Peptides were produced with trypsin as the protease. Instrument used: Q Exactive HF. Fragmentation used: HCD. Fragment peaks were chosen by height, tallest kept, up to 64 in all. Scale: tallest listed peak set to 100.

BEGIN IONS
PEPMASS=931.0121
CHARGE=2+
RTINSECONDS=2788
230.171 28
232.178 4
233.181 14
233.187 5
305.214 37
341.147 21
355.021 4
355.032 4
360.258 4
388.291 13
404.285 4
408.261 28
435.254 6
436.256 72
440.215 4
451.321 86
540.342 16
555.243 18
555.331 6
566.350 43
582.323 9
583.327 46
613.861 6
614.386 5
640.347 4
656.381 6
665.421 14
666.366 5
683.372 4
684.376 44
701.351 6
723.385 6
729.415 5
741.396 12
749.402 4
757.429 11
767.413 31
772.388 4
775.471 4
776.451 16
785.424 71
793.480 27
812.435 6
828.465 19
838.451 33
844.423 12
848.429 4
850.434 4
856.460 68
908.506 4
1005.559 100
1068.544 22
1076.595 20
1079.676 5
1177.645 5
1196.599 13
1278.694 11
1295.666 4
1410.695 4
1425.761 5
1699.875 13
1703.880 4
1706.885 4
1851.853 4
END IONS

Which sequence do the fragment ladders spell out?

For the precursor at m/z 931.0121 in charge state 2+, the neutral mass is 1860.010 Da.

With water plus a proton (19.018) as the starting point, the y ladder from the C-terminus reads:
y1 451.321: +432.303 = K(+304.21)
y2 566.350: +115.029 = D
y3 665.421: +99.071 = V
y4 793.480: +128.059 = Q
y5 908.506: +115.026 = D
y6 1005.559: +97.053 = P
y7 1076.595: +71.036 = A
y8 1177.645: +101.050 = T
y9 1278.694: +101.049 = T
y10 1425.761: +147.067 = F
Intact peptide (MH+) less the final y ion: 435.26 = M with the terminal +304.21

For the b series, read from the N-terminus and start from a proton (1.007):
b1 436.256: +435.249 = M with the terminal +304.21
b2 583.327: +147.071 = F
b3 684.376: +101.049 = T
b4 785.424: +101.048 = T
b5 856.460: +71.036 = A
b7 1068.544: +212.084 = a gap, perhaps D + P
b8 1196.599: +128.055 = Q
b9 1295.666: +99.067 = V
b10 1410.695: +115.029 = D
Delta mass, final b ion to full peptide (MH+ minus water): 432.31 = K(+304.21)

The peptide matched here is [+304.2071]-MFTTAPDQVDK[+304.2071]; its mass is calculated as 1859.995 Da.

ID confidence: 0.99
Identified fragments:
451.32,y1
566.35,y2
665.42,y3
793.48,y4
908.51,y5
1005.56,y6
1076.60,y7
1177.65,y8
1278.69,y9
1425.76,y10
436.26,b1
583.33,b2
684.38,b3
785.42,b4
856.46,b5
1068.54,b7
1196.60,b8
1295.67,b9
1410.70,b10
775.47,y4-H2O
776.45,y4-NH3
666.37,b3-H2O
767.41,b4-H2O
838.45,b5-H2O
408.26,a1
555.33,a2
656.38,a3
757.43,a4
828.47,a5
341.15,int. PDQ
440.22,int. PDQV
555.24,int. PDQVD
305.21,whole tag